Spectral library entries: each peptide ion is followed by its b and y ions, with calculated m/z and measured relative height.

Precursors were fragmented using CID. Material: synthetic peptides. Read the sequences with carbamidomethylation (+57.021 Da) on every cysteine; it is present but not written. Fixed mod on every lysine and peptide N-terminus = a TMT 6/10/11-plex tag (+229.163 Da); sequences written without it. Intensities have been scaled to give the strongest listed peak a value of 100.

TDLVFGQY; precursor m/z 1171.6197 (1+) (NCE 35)
331.218 2 b1
446.245 63 b2
559.329 56 b3
658.397 94 b4
805.466 67 b5
862.487 39 b6
990.546 100 b7

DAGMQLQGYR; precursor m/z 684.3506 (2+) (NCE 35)
318.677 2 y5^2+
338.182 4 y2
345.197 61 b1
382.706 1 y6^2+
395.204 10 y3
416.234 19 b2
473.256 27 b3
476.737 5 y8^2+
512.256 4 y9^2+
523.262 12 y4
604.296 27 b4
636.346 22 y5
732.355 63 b5
764.405 22 y6
845.439 44 b6
895.445 13 y7
952.467 45 y8
973.497 64 b7
1023.504 100 y9
1030.519 26 b8
1193.582 32 b9

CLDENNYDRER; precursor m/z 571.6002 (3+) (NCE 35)
175.119 9 y1
230.635 40 y3^2+
304.162 6 y2
369.680 3 y5^2+
390.201 11 b1
426.702 9 y6^2+
460.263 8 y3
483.723 41 y7^2+
503.285 11 b2
548.244 98 y8^2+
605.758 2 y9^2+
618.312 100 b3
662.300 6 y10^2+
705.319 5 b9^2+
738.353 1 y5
747.354 29 b4
769.841 33 b10^2+
861.397 6 b5
975.440 4 b6
1253.531 15 b8

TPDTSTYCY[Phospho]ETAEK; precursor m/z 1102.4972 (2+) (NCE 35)
331.218 22 b1
376.276 71 y1
428.271 5 b2
505.318 26 y2
543.298 79 b3
576.355 32 y3
605.257 3 y7^2+
644.345 15 b4
677.403 24 y4
686.788 3 y8^2+
731.377 20 b5
737.312 7 y9^2+
780.828 6 y10^2+
806.446 11 y5
831.352 28 y11^2+
832.425 21 b6
888.865 21 y12^2+
937.392 47 y13^2+
995.488 98 b7
1049.475 100 y6
1155.519 12 b8
1209.506 17 y7
1372.569 26 y8
1473.617 18 y9
1527.591 10 b10
1560.649 17 y10
1628.639 6 b11
1661.697 72 y11
1699.676 4 b12
1776.724 6 y12
1828.719 19 b13
1873.776 51 y13

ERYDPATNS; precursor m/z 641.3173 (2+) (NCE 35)
321.140 4 y3
359.213 4 b1
397.206 61 b4^2+
445.732 2 b5^2+
462.215 2 y8^2+
481.251 4 b6^2+
489.230 47 y5
515.314 3 b2
531.775 7 b7^2+
588.796 21 b8^2+
604.257 3 y6
678.377 2 b3
793.404 100 b4
923.422 2 y8
961.494 3 b6
1062.542 2 b7

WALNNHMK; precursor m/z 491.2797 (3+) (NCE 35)
322.691 27 y3^2+
376.276 82 y1
379.713 8 y4^2+
416.250 6 b1
436.734 7 y5^2+
483.261 30 b6^2+
487.287 3 b2
507.316 100 y2
528.795 6 y7^2+
548.782 22 b7^2+
600.371 14 b3
644.375 11 y3
714.414 23 b4
758.418 1 y4
828.457 47 b5
965.515 1 b6

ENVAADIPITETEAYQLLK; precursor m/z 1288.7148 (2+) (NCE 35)
376.276 5 y1
473.256 10 b2
489.360 5 y2
572.324 14 b3
602.444 5 y3
643.361 16 b4
714.398 13 b5
730.502 5 y4
829.425 100 b6
893.566 5 y5
942.509 48 b7
964.603 6 y6
1039.562 2 b8
1093.646 2 y7
1152.646 6 b9
1194.693 6 y8
1253.694 2 b10
1323.736 2 y9
1382.736 2 b11
1424.783 6 y10
1537.867 1 y11
1612.827 3 b13
1634.920 44 y12
1683.864 2 b14
1748.004 17 y13
1846.927 2 b15
1863.031 3 y14
1934.068 2 y15
1974.986 1 b16

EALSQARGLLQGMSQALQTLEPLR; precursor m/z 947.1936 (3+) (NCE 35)
314.195 3 y5^2+
359.213 20 b1
385.256 61 y3
430.250 20 b2
485.290 2 y8^2+
493.285 8 b7^2+
514.298 23 y4
521.796 5 b8^2+
543.334 20 b3
578.338 11 b9^2+
627.382 20 y5
628.354 5 y11^2+
630.366 9 b4
634.880 20 b10^2+
693.874 5 y12^2+
698.909 26 b11^2+
722.385 3 y13^2+
727.420 33 b12^2+
728.430 35 y6
758.425 20 b5
786.414 8 y14^2+
792.940 35 b13^2+
829.462 14 b6
836.456 29 b14^2+
842.956 5 y15^2+
856.489 45 y7
899.498 9 y16^2+
900.485 64 b15^2+
928.009 47 y17^2+
936.004 32 b16^2+
969.573 33 y8
985.563 11 b7
992.546 64 b17^2+
1006.060 9 y18^2+
1040.610 27 y9
1041.578 30 y19^2+
1042.584 14 b8
1056.575 76 b18^2+
1105.607 9 y20^2+
1107.099 53 b19^2+
1149.123 61 y21^2+
1155.668 14 b9
1163.641 38 b20^2+
1168.668 14 y10
1205.665 48 y22^2+
1228.162 100 b21^2+
1241.184 58 y23^2+
1255.700 30 y11
1268.752 15 b10
1276.689 8 b22^2+
1333.231 42 b23^2+
1386.741 9 y12
1396.811 14 b11
1443.762 27 y13
1453.832 5 b12
1571.821 9 y14
1584.873 9 b13
1671.905 5 b14
1684.905 6 y15
1797.989 2 y16
1799.964 6 b15
1855.011 9 y17
1871.001 3 b16
1984.085 6 b17

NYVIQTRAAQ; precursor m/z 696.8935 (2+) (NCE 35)
218.114 2 y2
289.151 1 y3
344.213 33 b1
445.252 5 y4
507.276 52 b2
546.299 15 y5
552.822 68 b7^2+
588.340 38 b8^2+
606.345 80 b3
623.859 100 b9^2+
674.358 61 y6
719.429 54 b4
787.442 62 y7
847.488 42 b5
886.510 52 y8
948.535 13 b6
1049.574 48 y9
1104.636 1 b7
1175.673 1 b8
1246.711 5 b9